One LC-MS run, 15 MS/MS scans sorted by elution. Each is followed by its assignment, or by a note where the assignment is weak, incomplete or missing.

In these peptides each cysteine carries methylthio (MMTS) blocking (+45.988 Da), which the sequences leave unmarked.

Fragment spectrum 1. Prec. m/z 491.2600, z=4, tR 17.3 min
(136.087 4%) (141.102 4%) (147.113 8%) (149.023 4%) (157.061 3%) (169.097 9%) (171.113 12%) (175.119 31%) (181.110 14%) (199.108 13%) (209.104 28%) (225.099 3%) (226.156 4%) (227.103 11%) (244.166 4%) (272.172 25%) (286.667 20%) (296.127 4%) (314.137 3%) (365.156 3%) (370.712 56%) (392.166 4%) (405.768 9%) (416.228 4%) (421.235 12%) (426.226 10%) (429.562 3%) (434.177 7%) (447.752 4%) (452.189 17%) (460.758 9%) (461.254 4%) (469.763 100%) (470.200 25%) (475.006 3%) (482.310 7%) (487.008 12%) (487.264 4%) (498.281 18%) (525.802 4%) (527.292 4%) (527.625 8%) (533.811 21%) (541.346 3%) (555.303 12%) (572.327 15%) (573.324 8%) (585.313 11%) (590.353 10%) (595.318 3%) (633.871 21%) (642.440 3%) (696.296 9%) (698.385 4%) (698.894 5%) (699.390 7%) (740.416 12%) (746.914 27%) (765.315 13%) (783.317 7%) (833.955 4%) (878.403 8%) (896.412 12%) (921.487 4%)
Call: HASSSPESLKPTPAPGSRR (confidence 99%)
Modified residues: none | Calculated monoisotopic mass: 1961.0079 Da | From protein: Serine/arginine repetitive matrix protein 2 (Srrm2, Q8BTI8) | Taxon: Mus musculus
Fragment assignments: 469.763 y9++, 370.712 y7++, 175.119 y1, 209.104 b2, 746.914 y14++, 470.200 b5, 533.811 y10++, 633.871 y12++, 286.667 y5++, 498.281 y14+++, 452.189 b5-H2O, 572.327 y5, 181.110 a2, 199.108 int. PT, 765.315 b8-H2O, 896.412 b9, 555.303 y5-NH3, 740.416 y7, 421.235 y8++, 487.008 p-NH3++++, 171.113 int. PT-CO, 585.313 y17+++, 227.103 int. PE, 590.353 y11++, 696.296 b7, 169.097 int. PA, 460.758 y9-H2O++, 878.403 b9-H2O, 141.102 int. PA-CO, 833.955 y16++, 698.385 y13++, 921.487 y9-NH3, 296.127 int. SPE-H2O, 226.156 int. KP, 392.166 b8++, 527.292 y15+++, 461.254 y9-NH3++, 314.137 int. SPE, 365.156 b4-H2O

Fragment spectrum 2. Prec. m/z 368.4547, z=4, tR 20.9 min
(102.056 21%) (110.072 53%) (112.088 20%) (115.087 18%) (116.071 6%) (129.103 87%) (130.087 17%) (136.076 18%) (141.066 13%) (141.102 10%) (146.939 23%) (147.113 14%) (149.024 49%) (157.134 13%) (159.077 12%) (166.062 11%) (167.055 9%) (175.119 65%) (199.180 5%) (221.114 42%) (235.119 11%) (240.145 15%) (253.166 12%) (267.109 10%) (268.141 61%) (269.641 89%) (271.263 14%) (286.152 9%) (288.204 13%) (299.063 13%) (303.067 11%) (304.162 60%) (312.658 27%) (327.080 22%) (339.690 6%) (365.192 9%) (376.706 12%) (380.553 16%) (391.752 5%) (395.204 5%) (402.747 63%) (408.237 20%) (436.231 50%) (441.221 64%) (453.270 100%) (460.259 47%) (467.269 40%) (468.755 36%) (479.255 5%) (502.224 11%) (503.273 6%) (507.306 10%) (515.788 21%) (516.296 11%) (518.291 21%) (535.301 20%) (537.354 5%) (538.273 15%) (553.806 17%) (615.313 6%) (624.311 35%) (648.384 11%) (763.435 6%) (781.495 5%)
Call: (-17.03)-QRPAVIREPHER (confidence 99%)
Modified residues: cyclisation to pyroglutamate on the N-terminus | Calculated monoisotopic mass: 1469.7851 Da | From protein: MKIAA0187 protein (Bms1, Q6ZQH0) | Taxon: Mus musculus
Fragment assignments: 269.641 y4++, 175.119 y1, 441.221 y3, 402.747 b7++, 268.141 b2, 304.162 y2, 110.072 Imm-H, 436.231 b4, 221.114 y3++, 467.269 b8++, 468.755 y7++, 518.291 y8++, 102.056 Imm-E, 535.301 b5, 408.237 a4, 112.088 Imm-R-NH3, 553.806 y9++, 240.145 a2, 538.273 y4, 648.384 b6, 235.119 int. PH, 267.109 int. HE, 507.306 a5, 286.152 y2-H2O, 365.192 b3, 537.354 int. PAVIR

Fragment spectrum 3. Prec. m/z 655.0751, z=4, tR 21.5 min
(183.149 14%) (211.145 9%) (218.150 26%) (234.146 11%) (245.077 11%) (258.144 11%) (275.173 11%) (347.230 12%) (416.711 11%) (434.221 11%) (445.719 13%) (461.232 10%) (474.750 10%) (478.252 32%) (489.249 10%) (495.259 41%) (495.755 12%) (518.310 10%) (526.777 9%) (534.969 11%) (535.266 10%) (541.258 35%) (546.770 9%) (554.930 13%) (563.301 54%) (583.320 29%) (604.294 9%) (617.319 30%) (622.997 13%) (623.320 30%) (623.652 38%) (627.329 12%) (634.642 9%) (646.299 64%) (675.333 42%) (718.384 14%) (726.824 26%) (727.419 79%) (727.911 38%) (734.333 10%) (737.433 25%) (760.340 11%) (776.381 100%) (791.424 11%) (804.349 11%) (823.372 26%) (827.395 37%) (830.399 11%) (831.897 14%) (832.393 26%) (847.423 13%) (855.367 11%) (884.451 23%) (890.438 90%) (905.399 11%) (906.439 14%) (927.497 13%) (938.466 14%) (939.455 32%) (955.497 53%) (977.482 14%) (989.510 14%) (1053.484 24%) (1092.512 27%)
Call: KTARPNSEAPLSGSEDADDSNKLSK (confidence 90%)
Modified residues: none | Calculated monoisotopic mass: 2616.2627 Da | From protein: Eukaryotic translation initiation factor 5B (Eif5b, Q05D44) | Taxon: Mus musculus
Fragment assignments: 955.497 b9, 478.252 b9++, 583.320 b11++, 1092.512 y10, 726.824 y14++, 832.393 y16++ 13C, 823.372 y16-NH3++, 884.451 b8, 906.439 y8, 831.897 y16++, 977.482 y9, 938.466 b9-NH3, 554.930 y16+++, 927.497 a9, 847.423 b17-H2O++, 347.230 y3, 791.424 y7, 830.399 y24+++, 258.144 int. LSG, 234.146 y2, 434.221 b8-NH3++, 905.399 b18-NH3++, 489.249 y9++, 526.777 b10++, 546.770 y10++

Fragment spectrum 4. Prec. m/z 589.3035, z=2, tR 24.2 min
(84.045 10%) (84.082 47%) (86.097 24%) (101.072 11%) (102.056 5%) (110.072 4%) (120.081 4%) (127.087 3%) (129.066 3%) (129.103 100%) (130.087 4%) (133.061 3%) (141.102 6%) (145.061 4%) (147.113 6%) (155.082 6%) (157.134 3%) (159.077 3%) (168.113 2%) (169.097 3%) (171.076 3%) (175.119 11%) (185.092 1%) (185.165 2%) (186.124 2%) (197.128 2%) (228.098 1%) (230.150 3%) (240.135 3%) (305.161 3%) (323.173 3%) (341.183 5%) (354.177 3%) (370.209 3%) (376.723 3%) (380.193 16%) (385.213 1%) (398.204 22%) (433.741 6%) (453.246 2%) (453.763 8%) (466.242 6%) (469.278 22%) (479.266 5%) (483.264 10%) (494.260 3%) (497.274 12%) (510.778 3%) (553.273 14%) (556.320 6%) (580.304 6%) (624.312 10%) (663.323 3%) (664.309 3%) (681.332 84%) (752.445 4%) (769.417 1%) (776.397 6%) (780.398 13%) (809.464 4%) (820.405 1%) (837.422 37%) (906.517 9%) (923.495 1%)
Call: (-17.03)-QTKGVGASGSFR (confidence 99%)
Modified residues: cyclisation to pyroglutamate on the N-terminus | Calculated monoisotopic mass: 1176.5887 Da
Fragment assignments: 681.332 y7, 84.082 Imm-K-NH3, 837.422 y9, 398.204 b4, 469.278 a5, 380.193 b4-H2O, 553.273 y5, 780.398 y8, 497.274 b5, 101.072 Imm-Q, 175.119 y1, 483.264 y10++, 624.312 y6, 84.045 a1, 466.242 y4, 479.266 b5-H2O, 341.183 b3, 120.081 Imm-F, 145.061 int. SG, 230.150 int. TK, 664.309 y7-NH3, 323.173 b3-H2O, 159.077 int. AS, 129.066 int. GA, 370.209 a4, 305.161 y2-NH3, 663.323 y7-H2O, 186.124 int. KG, 185.092 a2

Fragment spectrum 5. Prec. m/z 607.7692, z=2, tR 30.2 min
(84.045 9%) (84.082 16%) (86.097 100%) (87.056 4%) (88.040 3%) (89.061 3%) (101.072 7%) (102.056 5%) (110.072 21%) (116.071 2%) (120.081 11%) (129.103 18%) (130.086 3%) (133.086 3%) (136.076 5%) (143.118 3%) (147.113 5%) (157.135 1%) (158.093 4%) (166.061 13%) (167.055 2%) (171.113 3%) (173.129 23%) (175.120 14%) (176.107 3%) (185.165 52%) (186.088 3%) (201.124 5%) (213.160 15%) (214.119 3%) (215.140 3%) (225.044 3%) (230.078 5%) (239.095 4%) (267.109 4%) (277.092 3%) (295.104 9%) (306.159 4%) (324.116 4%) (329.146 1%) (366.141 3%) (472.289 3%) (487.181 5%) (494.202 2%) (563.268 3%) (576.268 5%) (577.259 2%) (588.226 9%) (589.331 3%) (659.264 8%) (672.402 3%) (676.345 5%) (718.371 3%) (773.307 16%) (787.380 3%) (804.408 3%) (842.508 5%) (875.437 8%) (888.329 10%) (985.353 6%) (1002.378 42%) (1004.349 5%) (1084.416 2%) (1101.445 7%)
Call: IVNDNATYCR (confidence 99%)
Modified residues: only the fixed ones | Calculated monoisotopic mass: 1213.5220 Da | From protein: Nucleolar protein 56 (Nop56, Q9D6Z1) | Taxon: Mus musculus
Fragment assignments: 86.097 Imm-L/I, 185.165 a2, 1002.378 y8, 773.307 y6, 213.160 b2, 175.120 y1, 888.329 y7, 588.226 y4, 659.264 y5, 1101.445 y9, 985.353 y8-NH3, 487.181 y3, 230.078 int. ND, 136.076 Imm-Y, 158.093 y1-NH3, 324.116 y2, 87.056 Imm-N, 186.088 int. NA, 88.040 Imm-D, 214.119 int. VN, 1084.416 y9-NH3, 329.146 int. VND

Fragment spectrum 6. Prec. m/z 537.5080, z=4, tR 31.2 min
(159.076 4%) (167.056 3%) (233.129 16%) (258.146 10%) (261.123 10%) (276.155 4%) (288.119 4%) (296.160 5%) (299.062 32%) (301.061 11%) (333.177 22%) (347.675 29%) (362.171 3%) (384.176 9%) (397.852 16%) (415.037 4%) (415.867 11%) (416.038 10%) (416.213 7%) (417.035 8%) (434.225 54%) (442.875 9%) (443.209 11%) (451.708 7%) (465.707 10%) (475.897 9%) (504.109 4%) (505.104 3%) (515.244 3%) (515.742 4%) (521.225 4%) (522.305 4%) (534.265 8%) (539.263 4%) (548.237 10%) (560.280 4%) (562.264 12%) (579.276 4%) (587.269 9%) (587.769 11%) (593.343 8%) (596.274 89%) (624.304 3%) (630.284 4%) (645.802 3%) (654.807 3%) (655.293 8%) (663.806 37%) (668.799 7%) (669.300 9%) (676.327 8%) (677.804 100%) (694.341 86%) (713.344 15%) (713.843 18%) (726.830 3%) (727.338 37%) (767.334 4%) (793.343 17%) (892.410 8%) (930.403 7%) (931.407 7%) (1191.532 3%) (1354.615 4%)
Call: (-17.03)-QALEHKDRDDYVPYTGEK (confidence 90%)
Modified residues: cyclisation to pyroglutamate on the N-terminus | Calculated monoisotopic mass: 2145.9967 Da | From protein: Tropomodulin-3 (Tmod3, Q9JHJ0) | Taxon: Mus musculus
Fragment assignments: 677.804 b11++, 596.274 b10++, 694.341 y6, 434.225 y4, 727.338 b12++, 347.675 y6++, 333.177 y3, 397.852 b10+++, 233.129 int. PY-CO, 562.264 b5, 587.769 b10-H2O++ 13C, 548.237 int. PYTGE, 258.146 y2-H2O, 261.123 int. PY, 587.269 b10-H2O++, 669.300 b11-NH3++, 534.265 a5, 676.327 y6-H2O, 668.799 b11-H2O++, 416.213 y4-H2O, 296.160 b3, 159.076 int. TG, 288.119 int. TGE, 579.276 y5-H2O, 276.155 y2, 1354.615 b11, 1191.532 b10, 362.171 int. PYT

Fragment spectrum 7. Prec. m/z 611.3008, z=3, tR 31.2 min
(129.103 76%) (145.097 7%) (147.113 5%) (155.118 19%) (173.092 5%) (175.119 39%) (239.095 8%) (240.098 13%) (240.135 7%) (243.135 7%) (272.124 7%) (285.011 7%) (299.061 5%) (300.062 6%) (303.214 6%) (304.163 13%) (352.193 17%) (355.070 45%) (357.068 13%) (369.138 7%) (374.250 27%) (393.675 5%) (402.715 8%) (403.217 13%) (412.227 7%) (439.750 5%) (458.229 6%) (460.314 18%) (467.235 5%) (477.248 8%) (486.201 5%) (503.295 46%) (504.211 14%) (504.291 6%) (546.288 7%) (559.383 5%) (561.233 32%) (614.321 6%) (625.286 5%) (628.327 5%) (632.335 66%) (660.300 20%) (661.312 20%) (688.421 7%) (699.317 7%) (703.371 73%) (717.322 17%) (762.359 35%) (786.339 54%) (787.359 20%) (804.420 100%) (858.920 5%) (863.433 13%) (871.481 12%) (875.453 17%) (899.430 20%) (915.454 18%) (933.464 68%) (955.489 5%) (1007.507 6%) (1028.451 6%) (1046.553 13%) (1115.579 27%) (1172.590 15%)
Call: (-17.03)-QEAGSRSSLETNGKGAEK (confidence 90%)
Modified residues: cyclisation to pyroglutamate on the N-terminus | Calculated monoisotopic mass: 1830.8708 Da | From protein: Ubiquitin carboxyl-terminal hydrolase 53 (Usp53, P15975) | Taxon: Mus musculus
Fragment assignments: 804.420 y8, 129.103 y1-H2O, 703.371 y7, 933.464 y9, 786.339 b8, 1115.579 y11-H2O, 899.430 b9, 915.454 y9-H2O, 352.193 y7++, 1046.553 y10, 402.715 y8++, 369.138 b4, 699.317 b7, 1028.451 b10, 458.229 y9-H2O++, 147.113 y1, 393.675 b8++, 467.235 y9++

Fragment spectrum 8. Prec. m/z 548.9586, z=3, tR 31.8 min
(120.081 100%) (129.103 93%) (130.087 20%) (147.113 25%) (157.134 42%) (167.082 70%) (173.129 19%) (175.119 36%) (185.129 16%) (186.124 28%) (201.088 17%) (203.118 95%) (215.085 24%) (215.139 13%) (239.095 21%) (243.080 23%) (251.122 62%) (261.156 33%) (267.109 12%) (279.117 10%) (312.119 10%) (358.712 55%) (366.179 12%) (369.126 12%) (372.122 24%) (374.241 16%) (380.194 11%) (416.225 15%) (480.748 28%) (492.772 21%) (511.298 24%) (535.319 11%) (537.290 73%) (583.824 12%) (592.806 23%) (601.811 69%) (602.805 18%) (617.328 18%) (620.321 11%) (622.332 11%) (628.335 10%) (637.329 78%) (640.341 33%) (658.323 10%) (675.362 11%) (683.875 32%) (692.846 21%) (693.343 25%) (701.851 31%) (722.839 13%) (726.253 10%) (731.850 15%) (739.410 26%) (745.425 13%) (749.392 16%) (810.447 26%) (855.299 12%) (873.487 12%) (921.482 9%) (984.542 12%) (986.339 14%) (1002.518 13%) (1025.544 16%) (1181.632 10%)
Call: FMGKGVSQAVEHINK (confidence 99%)
Modified residues: none | Calculated monoisotopic mass: 1643.8454 Da
Fragment assignments: 120.081 Imm-F, 129.103 y1-H2O, 251.122 a2, 640.341 y5, 261.156 y2, 683.875 y13++, 810.447 y7, 739.410 y6, 693.343 b13++ 13C, 147.113 y1, 511.298 y4, 692.846 b13++, 130.087 y1-NH3, 1025.544 y9, 374.241 y3, 749.392 y14++, 366.179 int. VEH, 380.194 int. EHI, 620.321 b6, 622.332 y5-H2O, 675.362 y13-NH3++, 279.117 b2, 1181.632 y11, 921.482 y8-NH3

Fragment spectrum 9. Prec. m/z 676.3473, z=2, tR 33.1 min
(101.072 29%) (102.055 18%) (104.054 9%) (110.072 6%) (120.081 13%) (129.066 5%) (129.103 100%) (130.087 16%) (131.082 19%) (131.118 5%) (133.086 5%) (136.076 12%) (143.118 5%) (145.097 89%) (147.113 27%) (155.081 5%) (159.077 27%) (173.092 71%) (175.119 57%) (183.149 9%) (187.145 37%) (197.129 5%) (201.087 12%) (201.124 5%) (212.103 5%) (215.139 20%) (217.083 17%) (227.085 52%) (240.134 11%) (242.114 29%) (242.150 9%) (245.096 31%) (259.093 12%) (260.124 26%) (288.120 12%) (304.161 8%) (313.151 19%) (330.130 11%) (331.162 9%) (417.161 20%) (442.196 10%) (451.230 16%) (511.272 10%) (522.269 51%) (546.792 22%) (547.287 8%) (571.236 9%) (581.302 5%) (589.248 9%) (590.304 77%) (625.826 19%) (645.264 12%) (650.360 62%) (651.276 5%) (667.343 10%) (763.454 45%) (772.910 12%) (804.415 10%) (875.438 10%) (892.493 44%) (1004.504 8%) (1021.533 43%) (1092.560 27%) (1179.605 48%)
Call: TASAEEIKAFER (confidence 99%)
Modified residues: none | Calculated monoisotopic mass: 1350.6779 Da | From protein: Phospholipase A-2-activating protein (Plaa, P27612) | Taxon: Mus musculus
Fragment assignments: 145.097 a2, 590.304 y10++, 173.092 b2, 650.360 y5, 175.119 y1, 522.269 y4, 1179.605 y10, 763.454 y6, 892.493 y7, 1021.533 y8, 242.114 b3-H2O, 1092.560 y9, 159.077 int. AS, 260.124 b3, 546.792 y9++, 417.161 int. SAEE, 313.151 b4-H2O, 625.826 y11++, 131.082 int. AS-CO, 102.055 Imm-E, 451.230 y3, 120.081 Imm-F, 259.093 int. EE, 201.087 int. AE, 288.120 int. SAE, 330.130 int. AEE, 442.196 b5-H2O, 667.343 p-H2O++, 511.272 y8++, 331.162 b4, 589.248 b6, 571.236 b6-H2O, 1004.504 y8-NH3, 304.161 y2, 581.302 y10-H2O++, 155.081 b2-H2O

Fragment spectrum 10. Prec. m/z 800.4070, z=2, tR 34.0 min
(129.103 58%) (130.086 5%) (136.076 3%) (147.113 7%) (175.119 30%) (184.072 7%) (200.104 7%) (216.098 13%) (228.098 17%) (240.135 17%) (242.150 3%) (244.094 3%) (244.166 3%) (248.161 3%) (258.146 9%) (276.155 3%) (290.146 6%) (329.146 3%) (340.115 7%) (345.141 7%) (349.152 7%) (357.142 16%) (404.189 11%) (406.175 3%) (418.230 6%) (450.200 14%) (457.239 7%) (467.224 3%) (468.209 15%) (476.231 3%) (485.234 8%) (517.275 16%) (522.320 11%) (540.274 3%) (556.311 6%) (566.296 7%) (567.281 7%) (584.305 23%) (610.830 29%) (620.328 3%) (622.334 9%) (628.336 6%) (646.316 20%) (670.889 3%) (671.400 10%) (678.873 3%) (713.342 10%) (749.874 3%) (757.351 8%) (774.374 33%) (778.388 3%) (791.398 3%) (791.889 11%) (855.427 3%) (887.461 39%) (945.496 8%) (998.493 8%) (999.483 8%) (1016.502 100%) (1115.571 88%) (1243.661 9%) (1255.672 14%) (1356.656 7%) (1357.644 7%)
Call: M(+15.99)LQEKQELNEPPK (confidence 85%); alternatively none of these (confidence 15%)
Modified residues: oxidation on M1 | Calculated monoisotopic mass: 1598.7974 Da | From protein: PDZ and LIM domain protein 1 (Pdlim1, O70400) | Taxon: Mus musculus
Fragment assignments: 1016.502 b8, 129.103 y1-H2O, 774.374 b6, 584.305 y5, 646.316 b5, 791.889 p-NH3++, 757.351 b6-NH3, 999.483 b8-NH3, 998.493 b8-H2O, 485.234 int. QELN, 567.281 y5-NH3, 566.296 y5-H2O, 1356.656 b11, 147.113 y1, 130.086 y1-NH3, 791.398 p-H2O++, 244.166 y2

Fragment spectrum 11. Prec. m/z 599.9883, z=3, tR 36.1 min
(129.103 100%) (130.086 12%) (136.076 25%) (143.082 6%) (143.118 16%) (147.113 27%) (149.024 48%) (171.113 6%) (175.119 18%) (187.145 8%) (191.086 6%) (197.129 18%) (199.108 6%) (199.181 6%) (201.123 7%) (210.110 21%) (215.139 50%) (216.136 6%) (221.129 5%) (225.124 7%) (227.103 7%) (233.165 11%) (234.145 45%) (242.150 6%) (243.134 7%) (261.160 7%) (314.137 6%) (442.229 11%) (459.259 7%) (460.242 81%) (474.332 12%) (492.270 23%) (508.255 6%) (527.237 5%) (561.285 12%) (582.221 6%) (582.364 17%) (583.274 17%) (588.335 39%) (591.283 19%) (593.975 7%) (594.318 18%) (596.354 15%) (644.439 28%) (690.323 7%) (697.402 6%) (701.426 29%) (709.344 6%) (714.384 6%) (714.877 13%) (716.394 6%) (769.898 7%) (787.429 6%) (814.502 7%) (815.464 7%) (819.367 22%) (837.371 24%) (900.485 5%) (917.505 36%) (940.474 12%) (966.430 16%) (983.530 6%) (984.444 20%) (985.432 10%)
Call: EIQHAEEFLIKPESK (confidence 99%)
Modified residues: none | Calculated monoisotopic mass: 1796.9309 Da | From protein: H/ACA ribonucleoprotein complex subunit DKC1 (Dkc1, Q9ESX5) | Taxon: Mus musculus
Fragment assignments: 129.103 y1-H2O, 460.242 y4, 215.139 a2, 234.145 y2, 588.335 y5, 701.426 y6, 147.113 y1, 837.371 b7, 819.367 b7-H2O, 984.444 b8, 594.318 p-NH3+++, 966.430 b8-H2O, 130.086 y1-NH3, 561.285 b5-H2O, 442.229 y4-H2O, 233.165 int. FL-CO, 225.124 b2-H2O, 243.134 b2, 769.898 y13-NH3++, 227.103 int. PE, 814.502 y7, 593.975 p-H2O+++, 690.323 b6-H2O, 261.160 int. FL, 508.255 b4, 314.137 int. PES, 199.108 int. PE-CO, 714.384 y12++, 216.136 y2-H2O, 242.150 int. IQ

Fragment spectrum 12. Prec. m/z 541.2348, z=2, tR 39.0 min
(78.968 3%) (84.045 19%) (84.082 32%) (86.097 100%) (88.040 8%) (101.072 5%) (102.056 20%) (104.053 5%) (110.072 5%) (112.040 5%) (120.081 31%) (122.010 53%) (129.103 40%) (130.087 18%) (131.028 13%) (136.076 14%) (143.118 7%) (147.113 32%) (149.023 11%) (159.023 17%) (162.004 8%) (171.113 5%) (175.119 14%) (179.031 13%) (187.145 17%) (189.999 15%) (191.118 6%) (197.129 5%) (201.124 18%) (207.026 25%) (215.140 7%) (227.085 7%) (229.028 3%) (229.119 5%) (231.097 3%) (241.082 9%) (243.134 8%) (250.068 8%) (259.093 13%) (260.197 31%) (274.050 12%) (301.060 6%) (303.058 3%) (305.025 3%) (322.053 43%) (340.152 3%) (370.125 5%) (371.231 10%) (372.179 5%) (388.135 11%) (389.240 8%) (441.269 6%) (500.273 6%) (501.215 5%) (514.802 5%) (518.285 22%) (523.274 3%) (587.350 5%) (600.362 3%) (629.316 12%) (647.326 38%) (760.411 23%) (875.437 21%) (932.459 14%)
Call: CGDLEEELK (confidence 99%)
Modified residues: only the fixed ones | Calculated monoisotopic mass: 1080.4467 Da
Fragment assignments: 86.097 Imm-L/I, 122.010 a1, 322.053 b3, 129.103 y1-H2O, 647.326 y5, 147.113 y1, 84.082 Imm-K-NH3, 260.197 y2, 207.026 b2, 760.411 y6, 518.285 y4, 875.437 y7, 102.056 Imm-E, 84.045 Imm-E-H2O, 201.124 int. DL-CO, 130.087 y1-NH3, 932.459 y8, 259.093 int. EE, 179.031 a2, 629.316 y5-H2O, 388.135 int. EEE, 371.231 y3-H2O, 241.082 int. EE-H2O, 243.134 int. LE, 389.240 y3, 88.040 Imm-D, 215.140 int. LE-CO, 500.273 y4-H2O, 370.125 int. EEE-H2O, 229.119 int. DL, 372.179 int. LEE, 231.097 int. EE-CO

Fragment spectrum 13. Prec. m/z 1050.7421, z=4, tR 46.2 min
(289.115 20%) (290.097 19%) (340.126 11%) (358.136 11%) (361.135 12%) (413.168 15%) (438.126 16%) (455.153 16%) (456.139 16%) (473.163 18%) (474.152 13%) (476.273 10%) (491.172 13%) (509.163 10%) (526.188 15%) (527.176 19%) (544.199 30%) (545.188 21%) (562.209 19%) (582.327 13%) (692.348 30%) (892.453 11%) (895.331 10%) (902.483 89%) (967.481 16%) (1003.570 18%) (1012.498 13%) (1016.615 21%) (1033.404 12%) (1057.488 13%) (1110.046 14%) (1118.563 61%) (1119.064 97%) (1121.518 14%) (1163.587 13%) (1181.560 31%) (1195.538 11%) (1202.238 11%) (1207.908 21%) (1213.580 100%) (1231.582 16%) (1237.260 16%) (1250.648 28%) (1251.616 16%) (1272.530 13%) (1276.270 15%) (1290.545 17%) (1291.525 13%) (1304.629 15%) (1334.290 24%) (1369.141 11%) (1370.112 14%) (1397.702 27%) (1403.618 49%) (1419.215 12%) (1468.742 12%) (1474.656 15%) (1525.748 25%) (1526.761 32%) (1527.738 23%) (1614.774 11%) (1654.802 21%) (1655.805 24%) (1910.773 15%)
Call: SNSSDAPGEESSSETEKEIPVEQKEGAFSNFPISEETVK (confidence 90%)
Modified residues: none | Calculated monoisotopic mass: 4198.9190 Da | From protein: Nucleolar RNA helicase 2 (Ddx21, Q9JIK5) | Taxon: Mus musculus
Fragment assignments: 1213.580 y33+++, 1119.064 y20++ 13C, 902.483 y8, 1118.563 y20++, 1526.761 y27++, 692.348 y6, 544.199 b6-H2O, 1250.648 y11, 1397.702 y12, 1525.748 y14, 1655.805 y15 13C, 545.188 b6-NH3, 1654.802 y15, 289.115 b3, 290.097 int. SSD, 562.209 b6, 473.163 b5-H2O, 1237.260 y34+++, 1304.629 y36+++, 413.168 int. PGEE, 1110.046 y20-NH3++, 1163.587 y10, 474.152 b5-NH3, 491.172 b5, 582.327 int. PVEQK, 1468.742 y13, 361.135 int. SSDA, 358.136 b4-H2O, 476.273 y4

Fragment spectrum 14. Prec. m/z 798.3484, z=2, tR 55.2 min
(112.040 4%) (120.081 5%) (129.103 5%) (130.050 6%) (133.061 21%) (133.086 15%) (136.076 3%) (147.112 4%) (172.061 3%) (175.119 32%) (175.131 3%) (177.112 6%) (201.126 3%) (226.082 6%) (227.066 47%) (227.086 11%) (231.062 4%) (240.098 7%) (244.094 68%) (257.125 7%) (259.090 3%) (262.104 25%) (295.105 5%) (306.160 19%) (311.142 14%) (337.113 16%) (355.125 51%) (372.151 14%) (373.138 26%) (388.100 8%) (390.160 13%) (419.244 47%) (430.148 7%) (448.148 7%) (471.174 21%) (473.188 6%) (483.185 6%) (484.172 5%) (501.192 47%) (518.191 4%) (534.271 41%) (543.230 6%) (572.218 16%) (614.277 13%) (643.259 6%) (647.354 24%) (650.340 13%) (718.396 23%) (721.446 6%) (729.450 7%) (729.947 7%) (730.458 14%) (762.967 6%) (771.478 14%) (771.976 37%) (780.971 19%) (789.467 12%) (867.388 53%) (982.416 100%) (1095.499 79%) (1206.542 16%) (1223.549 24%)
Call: (+42.01)-SDQQLDCALDLMR (confidence 99%)
Modified residues: acetylation on the N-terminus | Calculated monoisotopic mass: 1594.6789 Da
Fragment assignments: 982.416 y8, 1095.499 y9, 244.094 int. DQ, 867.388 y7, 355.125 b3-H2O, 227.066 b2-H2O, 419.244 y3, 501.192 b4, 534.271 y4, 175.119 y1, 373.138 b3, 647.354 y5, 1223.549 y10, 718.396 y6, 306.160 y2, 1206.542 y10-NH3, 372.151 int. DQQ, 614.277 b5, 257.125 int. QQ, 483.185 b4-H2O, 130.050 b1, 484.172 b4-NH3

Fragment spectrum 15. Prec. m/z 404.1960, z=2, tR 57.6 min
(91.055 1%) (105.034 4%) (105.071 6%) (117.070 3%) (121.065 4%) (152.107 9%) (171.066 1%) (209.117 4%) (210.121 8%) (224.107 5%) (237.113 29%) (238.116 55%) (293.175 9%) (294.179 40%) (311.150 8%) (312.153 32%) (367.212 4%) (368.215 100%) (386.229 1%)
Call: (-17.03)-QLSDSFK (confidence 65%); alternatively none of these (confidence 35%)
Fragment assignments: 294.179 y2, 312.153 b3

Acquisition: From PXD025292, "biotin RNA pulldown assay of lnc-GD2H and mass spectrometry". The sample derives from Mus musculus. The study asks which proteins bind the long non-coding RNA lnc-GD2H in mouse C2C12 myoblasts. Biotinylated lnc-GD2H RNA made by in vitro transcription was incubated with C2C12 protein extract and pulled down with streptavidin beads. A gel band differing from the antisense control was excised for MS identification. Digested with trypsin. Spectra were acquired on Q Exactive.